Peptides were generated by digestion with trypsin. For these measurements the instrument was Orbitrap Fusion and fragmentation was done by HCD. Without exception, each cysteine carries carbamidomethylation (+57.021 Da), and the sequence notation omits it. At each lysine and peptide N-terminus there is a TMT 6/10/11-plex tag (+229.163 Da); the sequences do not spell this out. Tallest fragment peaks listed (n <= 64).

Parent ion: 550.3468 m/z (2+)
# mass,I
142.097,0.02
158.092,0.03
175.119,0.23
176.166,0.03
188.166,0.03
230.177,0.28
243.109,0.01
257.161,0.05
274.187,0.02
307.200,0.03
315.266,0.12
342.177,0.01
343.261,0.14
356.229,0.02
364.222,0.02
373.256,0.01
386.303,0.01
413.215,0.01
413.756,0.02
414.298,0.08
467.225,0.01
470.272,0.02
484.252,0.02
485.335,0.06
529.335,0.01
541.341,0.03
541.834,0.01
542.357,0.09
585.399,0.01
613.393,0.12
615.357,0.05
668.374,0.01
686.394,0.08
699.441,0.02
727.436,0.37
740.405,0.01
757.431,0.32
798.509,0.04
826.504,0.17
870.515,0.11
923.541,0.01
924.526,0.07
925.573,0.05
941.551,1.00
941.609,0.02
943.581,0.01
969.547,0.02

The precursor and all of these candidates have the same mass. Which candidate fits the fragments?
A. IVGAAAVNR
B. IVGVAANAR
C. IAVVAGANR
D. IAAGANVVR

Candidate D.

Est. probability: 99%
Annotated peaks:
158.092  y_1-NH3
175.119  y_1
243.109  GAN internal
257.161  y_2-NH3
274.187  y_2
315.266  a_1
342.177  GANV internal
343.261  b_1
356.229  y_3-NH3
373.256  y_3
386.303  a_2
414.298  b_2
470.272  y_4-NH3
485.335  b_3
541.341  prec-H2O^2+
541.834  prec-NH3^2+
542.357  b_4
585.399  a_5
613.393  b_5
615.357  y_6
686.394  y_7
699.441  a_6
727.436  b_6
740.405  y_8-NH3
757.431  y_8
798.509  a_7
826.504  b_7
925.573  b_8